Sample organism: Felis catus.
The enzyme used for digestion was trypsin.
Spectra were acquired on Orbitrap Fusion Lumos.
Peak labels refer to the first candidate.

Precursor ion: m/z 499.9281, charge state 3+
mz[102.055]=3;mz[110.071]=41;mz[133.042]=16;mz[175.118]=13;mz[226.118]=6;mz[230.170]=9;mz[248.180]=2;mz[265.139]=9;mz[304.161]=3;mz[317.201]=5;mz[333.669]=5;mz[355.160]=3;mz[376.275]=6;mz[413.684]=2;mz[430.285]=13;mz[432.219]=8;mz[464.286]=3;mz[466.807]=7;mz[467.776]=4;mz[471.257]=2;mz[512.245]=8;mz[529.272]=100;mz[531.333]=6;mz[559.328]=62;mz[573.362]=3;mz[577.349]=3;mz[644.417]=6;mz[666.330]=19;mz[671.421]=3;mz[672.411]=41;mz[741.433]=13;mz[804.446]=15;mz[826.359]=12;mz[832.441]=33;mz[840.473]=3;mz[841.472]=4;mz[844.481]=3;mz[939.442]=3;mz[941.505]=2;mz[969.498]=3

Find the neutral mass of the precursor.
It comes to 1496.762 Da, via (m/z − 1.00728) × 3.

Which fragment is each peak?
ion	m/z
y1 +R	175.118
y2 +E	304.161
y3 +Q	432.219
y4 +P	529.272
y4++	265.139
y5 +H	666.330
y5++	333.669
y6 +C(cam)	826.359
y6++	413.684
y7 +I	939.442
b1 +(tmt)-S	317.201
b2 +L	430.285
b3 +E	559.328
b4 +I	672.411
b5 +C(cam)	832.441
b6 +H	969.498
y4-NH3	512.245
a3	531.333
a4	644.417
a5	804.446
a6	941.505
int PQ	226.118
int PQE	355.160
immonium E	102.055
immonium H	110.071
immonium C(cam)	133.042
cleaved tag	230.170

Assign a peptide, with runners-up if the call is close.
(tmt)-SLEIC(cam)HPQER
Conf.: secure, 99%
Other contenders: none

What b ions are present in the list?
b1, b2, b3, b4, b5 and b6.